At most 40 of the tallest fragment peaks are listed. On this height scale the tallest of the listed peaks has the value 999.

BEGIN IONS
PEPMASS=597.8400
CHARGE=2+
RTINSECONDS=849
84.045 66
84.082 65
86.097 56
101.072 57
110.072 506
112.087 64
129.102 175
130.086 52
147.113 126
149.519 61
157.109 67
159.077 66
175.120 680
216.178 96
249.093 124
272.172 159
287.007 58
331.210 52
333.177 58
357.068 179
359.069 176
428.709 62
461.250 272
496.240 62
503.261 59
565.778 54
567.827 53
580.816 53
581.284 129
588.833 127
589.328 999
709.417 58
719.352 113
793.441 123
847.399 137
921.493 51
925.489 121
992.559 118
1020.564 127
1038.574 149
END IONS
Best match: RLSELGHQVR
Confidence: confident
Molecular formula: C50H87N19O15; Calculated mass: 1193.6629 Da; Bonds covered: 6 of 9; Precursor neutral mass: 1193.665 Da; Order not fixed by the main ion series: S3-E4, L5-H7
Peaks accounted for:
| m/z | ion |
|---|---|
| 175.120 | y1 +R |
| 709.417 | y6 |
| 925.489 | y8 +SE |
| 1038.574 | y9 +L |
| 793.441 | b7 |
| 921.493 | b8 +Q |
| 461.250 | b8 2+ |
| 1020.564 | b9 +V |
| 157.109 | y1-H2O |
| 588.833 | parent-H2O 2+ |
| 589.328 | parent-NH3 2+ |
| 84.045 | imm(E-H2O) |
| 86.097 | imm(L/I) |
| 101.072 | imm(Q) |
| 110.072 | imm(H) |
| 112.087 | imm(R-NH3) |

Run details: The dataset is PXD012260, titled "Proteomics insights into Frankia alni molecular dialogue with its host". Sample: Frankia alni ACN14a. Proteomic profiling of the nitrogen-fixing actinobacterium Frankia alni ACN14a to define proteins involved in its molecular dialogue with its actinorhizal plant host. Proteolysis: trypsin. Instrument | Q Exactive.